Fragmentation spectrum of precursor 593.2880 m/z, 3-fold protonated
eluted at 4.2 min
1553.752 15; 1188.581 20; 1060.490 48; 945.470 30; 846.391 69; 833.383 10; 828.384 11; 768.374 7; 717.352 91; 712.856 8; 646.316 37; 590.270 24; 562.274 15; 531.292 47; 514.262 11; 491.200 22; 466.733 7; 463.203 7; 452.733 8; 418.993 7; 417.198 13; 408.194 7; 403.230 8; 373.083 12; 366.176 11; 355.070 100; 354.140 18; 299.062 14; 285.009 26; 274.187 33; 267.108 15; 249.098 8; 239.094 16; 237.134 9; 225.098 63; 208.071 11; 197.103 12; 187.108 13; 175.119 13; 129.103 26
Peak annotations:
  717.352 y6
  846.391 y7
  225.098 b2
  1060.490 y9
  531.292 y4
  646.316 y5
  274.187 y2
  945.470 y8
  590.270 b5
  491.200 b4
  1188.581 y10
  354.140 b3
  267.108 int. HE
  1553.752 y13
  562.274 a5
  417.198 b7 2+
  175.119 y1
  197.103 a2
  366.176 int. EHV
  828.384 y7-H2O
  514.262 y4-NH3
  833.383 b7
  237.134 int. HV
  249.098 int. HE-H2O
  712.856 y12 2+
  403.230 y3
  466.733 b8 2+
  408.194 b7-H2O 2+
  463.203 a4
  768.374 y13-H2O 2+
Suggested sequence: SHEHVKDVEADQEVR [high]
Modified residues: none
Bonds covered: 13 of 14
Protein: Protein-serine/threonine kinase (SMACR_01802, A0A8S9A082)
Protein positions: 55-69
Precursor neutral mass: 1776.842 Da

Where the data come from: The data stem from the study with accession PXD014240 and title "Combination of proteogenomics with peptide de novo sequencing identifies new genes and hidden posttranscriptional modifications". Derived from Sordaria macrospora. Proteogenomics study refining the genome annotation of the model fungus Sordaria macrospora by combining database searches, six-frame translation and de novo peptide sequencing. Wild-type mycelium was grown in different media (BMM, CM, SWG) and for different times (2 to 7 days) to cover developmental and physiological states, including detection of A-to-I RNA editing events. The sample: strain: R19027 (wild type); genotype: wild type; genome: PRJNA391581; material: mycelium; time: 7 days; medium: BMM liquid medium; method: trypsin digestion, pH 8. The proteins underwent trypsin digestion.